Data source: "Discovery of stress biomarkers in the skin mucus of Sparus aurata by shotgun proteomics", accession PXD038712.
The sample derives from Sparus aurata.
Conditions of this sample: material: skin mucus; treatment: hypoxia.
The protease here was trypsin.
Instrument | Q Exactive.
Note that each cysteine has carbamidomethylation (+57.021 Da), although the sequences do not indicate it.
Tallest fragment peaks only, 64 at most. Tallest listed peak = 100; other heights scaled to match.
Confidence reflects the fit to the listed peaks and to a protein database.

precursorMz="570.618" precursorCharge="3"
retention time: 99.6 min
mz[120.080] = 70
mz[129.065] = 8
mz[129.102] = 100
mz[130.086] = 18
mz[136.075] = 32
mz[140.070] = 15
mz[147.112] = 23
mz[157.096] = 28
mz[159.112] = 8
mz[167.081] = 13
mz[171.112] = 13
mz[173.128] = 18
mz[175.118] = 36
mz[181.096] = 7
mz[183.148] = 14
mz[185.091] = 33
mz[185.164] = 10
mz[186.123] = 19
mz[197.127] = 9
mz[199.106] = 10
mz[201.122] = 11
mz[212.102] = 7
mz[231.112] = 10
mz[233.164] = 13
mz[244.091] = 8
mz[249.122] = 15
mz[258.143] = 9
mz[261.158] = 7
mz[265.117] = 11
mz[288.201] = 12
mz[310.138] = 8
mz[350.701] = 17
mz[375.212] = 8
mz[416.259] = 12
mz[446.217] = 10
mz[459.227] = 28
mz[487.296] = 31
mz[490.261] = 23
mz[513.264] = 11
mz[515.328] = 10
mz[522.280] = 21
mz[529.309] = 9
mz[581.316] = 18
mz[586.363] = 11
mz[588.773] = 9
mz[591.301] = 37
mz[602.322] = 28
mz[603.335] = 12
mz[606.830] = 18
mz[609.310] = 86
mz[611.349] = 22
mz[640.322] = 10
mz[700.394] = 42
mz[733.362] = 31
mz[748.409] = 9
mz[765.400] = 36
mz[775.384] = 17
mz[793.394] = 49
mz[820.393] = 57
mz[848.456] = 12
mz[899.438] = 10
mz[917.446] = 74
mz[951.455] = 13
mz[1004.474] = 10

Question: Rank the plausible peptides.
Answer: RFAFSPSPSMDQALR
Confidence: near certain, 99%
Not ruled out: nothing close

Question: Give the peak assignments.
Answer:
175.12  y1
288.20  y2
487.30  y4
602.32  y5
733.36  y6
820.39  y7
917.45  y8
459.23  y8^2
1004.47  y9
375.21  b3
522.28  b4
609.31  b5
793.39  b7
899.44  y8-18
591.30  b5-18
775.38  b7-18
581.32  a5
765.40  a7
157.10  internal-SP-28
167.08  internal-SP-18
185.09  internal-SP
244.09  internal-DQ
120.08  immonium F

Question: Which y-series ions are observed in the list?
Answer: y1, y2, y4, y5, y6, y7, y8 and y9.

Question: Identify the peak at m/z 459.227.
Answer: m/z: 459.227 | Ion: y8^2 | Description: the last 8 residues (PSMDQALR), charge 2+

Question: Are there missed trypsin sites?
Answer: The number of missed sites is 1: after R1.

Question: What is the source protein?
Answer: Ubiquitin conjugating enzyme E2 N (ube2nb, A0A671UJB4), residues 146 to 160.